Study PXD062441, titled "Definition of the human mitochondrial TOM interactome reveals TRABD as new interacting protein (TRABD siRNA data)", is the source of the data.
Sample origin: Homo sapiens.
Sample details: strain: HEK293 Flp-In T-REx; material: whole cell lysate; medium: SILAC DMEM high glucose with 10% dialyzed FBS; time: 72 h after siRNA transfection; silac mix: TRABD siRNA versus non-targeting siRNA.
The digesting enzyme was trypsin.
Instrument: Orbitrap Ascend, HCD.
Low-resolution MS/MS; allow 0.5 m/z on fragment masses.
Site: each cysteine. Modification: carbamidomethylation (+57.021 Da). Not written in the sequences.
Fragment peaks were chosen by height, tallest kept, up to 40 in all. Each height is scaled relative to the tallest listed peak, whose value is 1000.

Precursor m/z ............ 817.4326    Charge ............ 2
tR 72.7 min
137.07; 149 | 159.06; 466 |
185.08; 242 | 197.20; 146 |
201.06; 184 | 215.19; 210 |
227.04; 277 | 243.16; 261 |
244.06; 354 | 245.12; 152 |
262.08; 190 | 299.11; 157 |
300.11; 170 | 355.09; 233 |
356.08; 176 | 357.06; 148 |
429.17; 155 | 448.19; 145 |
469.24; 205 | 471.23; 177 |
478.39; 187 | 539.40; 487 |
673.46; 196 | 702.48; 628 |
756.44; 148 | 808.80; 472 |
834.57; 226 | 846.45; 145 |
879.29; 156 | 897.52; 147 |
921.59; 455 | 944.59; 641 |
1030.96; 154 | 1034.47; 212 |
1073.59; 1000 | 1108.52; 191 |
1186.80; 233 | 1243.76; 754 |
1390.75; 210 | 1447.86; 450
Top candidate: WGFGLEELYGLALR(+10)
Confidence in the match: 0.99
Not ruled out: n/a
Calculated monoisotopic mass: 1632.8539 Da | Explained intensity: 50% | Cleavages seen: 9 of 13 | From protein: Golgi resident protein GCP60 (ACBD3, Q9H3P7) | Location: 79-92 | Observed mass: 1632.851 Da | Order not shown by the fragments: E7-L8, G10-L13
Fragment assignments:
mz,ion
1073.59,y9+
1243.76,y11+
944.59,y8+
702.48,y6+
539.40,y5+
808.80,prec-H2O++
1447.86,y13+
244.06,b2+
185.08,y1+
1186.80,y10+
1390.75,y12+
448.19,b4+